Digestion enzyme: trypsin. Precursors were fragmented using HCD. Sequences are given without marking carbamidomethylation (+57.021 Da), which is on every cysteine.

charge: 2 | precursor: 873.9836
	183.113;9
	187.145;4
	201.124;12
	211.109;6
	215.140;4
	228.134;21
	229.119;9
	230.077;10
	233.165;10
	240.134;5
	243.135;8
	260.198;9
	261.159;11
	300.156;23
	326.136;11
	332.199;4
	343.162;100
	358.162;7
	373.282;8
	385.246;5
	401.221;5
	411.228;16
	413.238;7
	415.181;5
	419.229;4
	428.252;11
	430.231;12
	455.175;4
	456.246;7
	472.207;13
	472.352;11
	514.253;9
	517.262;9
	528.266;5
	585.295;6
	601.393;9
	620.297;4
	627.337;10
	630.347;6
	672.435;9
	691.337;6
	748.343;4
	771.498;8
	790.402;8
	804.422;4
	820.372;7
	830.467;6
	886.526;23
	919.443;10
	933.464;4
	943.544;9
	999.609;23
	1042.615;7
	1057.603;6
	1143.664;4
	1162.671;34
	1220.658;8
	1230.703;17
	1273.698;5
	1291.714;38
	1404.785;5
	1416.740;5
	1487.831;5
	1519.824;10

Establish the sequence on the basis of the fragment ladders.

In neutral form, the 2+ precursor at m/z 873.9836 has a mass of 1745.953 Da.

y ions in order from the C-terminus, measured from water plus a proton (19.018):
y2 260.198: +241.180 = maybe K + L/I; order not shown
y3 373.282: +113.084 = L/I
y4 472.352: +99.070 = V
y5 601.393: +129.041 = E
y6 672.435: +71.042 = A
y7 771.498: +99.063 = V
y8 886.526: +115.028 = D
y9 999.609: +113.083 = L/I
y10 1162.671: +163.062 = Y
y11 1291.714: +129.043 = E
y12 1404.785: +113.071 = L/I
y13 1519.824: +115.039 = D
Subtract the last y ion from the whole peptide (MH+): 227.14 = maybe A + R, or L/I + N, or Q + V; order not shown

The b series is read from the N-terminus and starts from a proton (1.007):
b2 228.134: +227.127 = maybe A + R, or L/I + N, or Q + V; order not shown
b3 343.162: +115.028 = D
b4 456.246: +113.084 = L/I
b5 585.295: +129.049 = E
b6 748.343: +163.048 = Y

The steps fix <227.127>DLEYLDVAEVL<241.180>, where a mass stands for residues that they leave open. I and L are not distinguished.

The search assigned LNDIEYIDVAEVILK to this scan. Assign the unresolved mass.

- LN: calculated 227.127, observed 227.127
- LK: calculated 241.179, observed 241.180
Total: 1745.945 Da calculated, 1745.953 Da from the precursor.

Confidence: 0.99
Peak labels:
* 343.16 = b3
* 1291.71 = y11
* 1162.67 = y10
* 999.61 = y9
* 886.53 = y8
* 300.16 = VAE internal
* 228.13 = b2
* 472.21 = NDIE internal
* 201.12 = DI-CO internal
* 428.25 = a4
* 326.14 = b3-NH3
* 472.35 = y4
* 230.08 = ND internal
* 1519.82 = y13
* 601.39 = y5
* 260.20 = y2
* 672.44 = y6
* 229.12 = DI internal
* 373.28 = y3
* 771.50 = y7
* 243.14 = IE internal
* 413.24 = AEVI internal
* 456.25 = b4
* 358.16 = DIE internal
* 585.30 = b5
* 211.11 = b2-NH3
* 1404.79 = y12
* 415.18 = DVAE internal
* 1273.70 = y11-H2O
* 748.34 = b6
* 215.14 = IE-CO internal